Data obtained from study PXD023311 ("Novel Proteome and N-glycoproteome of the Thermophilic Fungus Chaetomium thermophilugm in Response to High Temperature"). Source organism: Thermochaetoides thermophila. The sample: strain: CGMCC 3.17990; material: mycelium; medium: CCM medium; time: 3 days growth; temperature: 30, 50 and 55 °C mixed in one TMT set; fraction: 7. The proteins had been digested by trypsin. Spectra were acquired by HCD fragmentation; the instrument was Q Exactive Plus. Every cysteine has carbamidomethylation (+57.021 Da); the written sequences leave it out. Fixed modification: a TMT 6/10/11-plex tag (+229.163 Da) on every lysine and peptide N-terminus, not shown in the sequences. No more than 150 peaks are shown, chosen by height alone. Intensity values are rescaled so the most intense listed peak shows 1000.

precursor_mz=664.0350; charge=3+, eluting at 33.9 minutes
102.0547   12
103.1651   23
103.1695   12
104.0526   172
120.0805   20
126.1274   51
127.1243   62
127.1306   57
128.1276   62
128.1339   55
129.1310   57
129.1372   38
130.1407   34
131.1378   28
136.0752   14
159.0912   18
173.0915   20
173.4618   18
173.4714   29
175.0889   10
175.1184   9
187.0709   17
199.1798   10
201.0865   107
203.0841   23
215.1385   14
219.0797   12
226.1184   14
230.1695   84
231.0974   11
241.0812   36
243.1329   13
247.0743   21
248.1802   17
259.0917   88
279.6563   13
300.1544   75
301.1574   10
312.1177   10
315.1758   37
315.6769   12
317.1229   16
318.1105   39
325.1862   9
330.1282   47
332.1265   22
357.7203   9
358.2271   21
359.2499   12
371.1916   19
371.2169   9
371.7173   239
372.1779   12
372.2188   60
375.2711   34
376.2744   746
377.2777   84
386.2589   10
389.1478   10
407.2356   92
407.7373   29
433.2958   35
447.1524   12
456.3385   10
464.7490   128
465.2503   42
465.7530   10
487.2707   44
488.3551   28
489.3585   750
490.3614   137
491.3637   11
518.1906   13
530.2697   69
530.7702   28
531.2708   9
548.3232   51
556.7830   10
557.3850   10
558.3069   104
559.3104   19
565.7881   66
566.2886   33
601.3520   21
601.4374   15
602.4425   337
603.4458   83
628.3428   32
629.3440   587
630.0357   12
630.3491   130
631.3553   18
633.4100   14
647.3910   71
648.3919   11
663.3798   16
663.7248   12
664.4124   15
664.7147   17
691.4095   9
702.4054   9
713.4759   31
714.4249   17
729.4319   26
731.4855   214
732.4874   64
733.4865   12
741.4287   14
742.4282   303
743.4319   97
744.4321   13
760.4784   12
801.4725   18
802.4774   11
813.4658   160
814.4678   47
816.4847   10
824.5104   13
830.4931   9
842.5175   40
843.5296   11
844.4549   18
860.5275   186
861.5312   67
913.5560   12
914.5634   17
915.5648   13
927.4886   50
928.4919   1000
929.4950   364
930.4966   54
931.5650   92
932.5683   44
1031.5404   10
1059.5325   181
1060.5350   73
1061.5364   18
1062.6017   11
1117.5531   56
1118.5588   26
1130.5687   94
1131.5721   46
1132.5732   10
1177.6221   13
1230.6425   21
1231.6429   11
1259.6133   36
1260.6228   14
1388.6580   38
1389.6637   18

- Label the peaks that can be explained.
  y1 +K = 376.2744; y2 +I = 489.3585; y3 +L = 602.4425; y4 +E = 731.4855; y5 +E = 860.5275; y6 +A = 931.5650; y7 +M = 1062.6017; y8 +D = 1177.6221; b1 +Q = 358.2271; b2 +E = 487.2707; b3 +A = 558.3069; b4 +A = 629.3440; b5 +I = 742.4282; b6 +A = 813.4658; b7 +D = 928.4919; b8 +M = 1059.5325; b9 +A = 1130.5687; b10 +E = 1259.6133; b11 +E = 1388.6580; y1-17 = 359.2499; y4-18 = 713.4759; y5-18 = 842.5175; y6-18 = 913.5560; a4 = 601.3520; a8 = 1031.5404; internal-EA-28 = 173.0915; internal-MA-28 = 175.0889; internal-AD = 187.0709; internal-EA = 201.0865; internal-MA = 203.0841; internal-EL-28 = 215.1385; internal-DM-28 = 219.0797; internal-EE-28 = 231.0974; internal-EE-18 = 241.0812; internal-EL = 243.1329; internal-DM = 247.0743; internal-EE = 259.0917; internal-IAD = 300.1544; internal-AEE-18 = 312.1177; internal-ADM = 318.1105; internal-AEE = 330.1282; internal-MAE = 332.1265; internal-AIAD = 371.1916; internal-EEL = 372.1779; internal-ADMA = 389.1478; internal-DMAE = 447.1524; imm. E = 102.0547; imm. M = 104.0526; tag ion = 230.1695; reporter = 126.1274; reporter = 127.1243; reporter = 127.1306; reporter = 128.1276; reporter = 128.1339; reporter = 129.1310; reporter = 129.1372; reporter = 130.1407; reporter = 131.1378; internal-IAD iso1 = 301.1574; y1 iso1 = 377.2777; y2 iso1 = 490.3614; y2 iso2 = 491.3637; b3 iso1 = 559.3104; y3 iso1 = 603.4458; b4 iso1 = 630.3491; b4 iso2 = 631.3553; y4 iso1 = 732.4874; y4 iso2 = 733.4865; b5 iso1 = 743.4319; b5 iso2 = 744.4321; b6 iso1 = 814.4678; y5 iso1 = 861.5312; b7 iso1 = 929.4950; b7 iso2 = 930.4966; y6 iso1 = 932.5683; b8 iso1 = 1060.5350; b8 iso2 = 1061.5364; b9 iso1 = 1131.5721; b9 iso2 = 1132.5732; b10 iso1 = 1260.6228; b11 iso1 = 1389.6637

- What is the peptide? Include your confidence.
  1. QEAAIADMAEELIK, very strong, 99%